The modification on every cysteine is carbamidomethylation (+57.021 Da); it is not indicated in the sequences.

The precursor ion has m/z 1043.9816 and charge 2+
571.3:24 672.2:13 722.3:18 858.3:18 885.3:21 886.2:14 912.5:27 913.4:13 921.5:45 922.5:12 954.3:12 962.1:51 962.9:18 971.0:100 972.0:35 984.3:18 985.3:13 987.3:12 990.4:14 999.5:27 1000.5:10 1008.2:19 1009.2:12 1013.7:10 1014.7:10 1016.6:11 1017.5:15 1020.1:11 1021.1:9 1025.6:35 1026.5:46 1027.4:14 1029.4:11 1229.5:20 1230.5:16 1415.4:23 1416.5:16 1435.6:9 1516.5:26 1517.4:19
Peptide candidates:
  LDRPADETMAEGETPEVVGA (prob. 0.90)
Modifications: none; Elemental formula: C86H139N23O35S; Calculated mass: 2085.9525 Da; Error: -1.8 ppm; Share of listed intensity explained: 44%; Order taken from the database: L1-M9, G12-E13, P15-V17
Ions assigned: {"571.3": "y6", "672.2": "y7", "858.3": "y9", "987.3": "y10", "1029.4": "b9", "1229.5": "b11", "1415.4": "b13", "1516.5": "b14", "921.5": "b17²⁺", "971.0": "b18²⁺", "999.5": "b19²⁺", "1230.5": "b11 iso1", "1416.5": "b13 iso1", "1517.4": "b14 iso1"}

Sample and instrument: The digestion used trypsin. Fragmentation: CID. Fragments were measured at unit resolution, so match them within 0.5 m/z.